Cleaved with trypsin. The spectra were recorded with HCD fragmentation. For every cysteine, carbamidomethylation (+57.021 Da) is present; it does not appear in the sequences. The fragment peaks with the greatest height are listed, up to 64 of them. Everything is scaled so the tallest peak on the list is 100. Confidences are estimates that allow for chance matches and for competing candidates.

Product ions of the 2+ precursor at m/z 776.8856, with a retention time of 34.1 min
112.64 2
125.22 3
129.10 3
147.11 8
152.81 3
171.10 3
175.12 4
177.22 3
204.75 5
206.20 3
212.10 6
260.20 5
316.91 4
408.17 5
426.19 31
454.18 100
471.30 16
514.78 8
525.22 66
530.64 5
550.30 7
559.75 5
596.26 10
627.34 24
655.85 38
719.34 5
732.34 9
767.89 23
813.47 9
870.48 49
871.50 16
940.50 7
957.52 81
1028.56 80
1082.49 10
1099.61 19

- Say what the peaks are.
  454.18 b5 | 957.52 y9 | 1028.56 y10 | 525.22 b6 | 870.48 y8 | 655.85 y14^2+ | 426.19 a5 | 627.34 y13^2+ | 767.89 precursor-H2O^2+ | 1099.61 y11 | 471.30 y4 | 1082.49 b12 | 596.26 b7 | 813.47 y7 | 147.11 y1 | 514.78 y10^2+ | 550.30 y11^2+ | 940.50 y9-NH3 | 212.10 int(PN) | 260.20 y2 | 129.10 y1-H2O

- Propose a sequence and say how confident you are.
  [-17.0265]-QMGPGAASGGERPNLK
Probability correct: 99%
Alternative assignments: none close

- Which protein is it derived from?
  Putative Ras-related protein Rab-1C (RAB1C, Q92928), residues 172 to 187.

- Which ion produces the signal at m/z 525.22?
  Ion b6 is the peak at m/z 525.22: the first 6 residues (QMGPGA), charge 1+.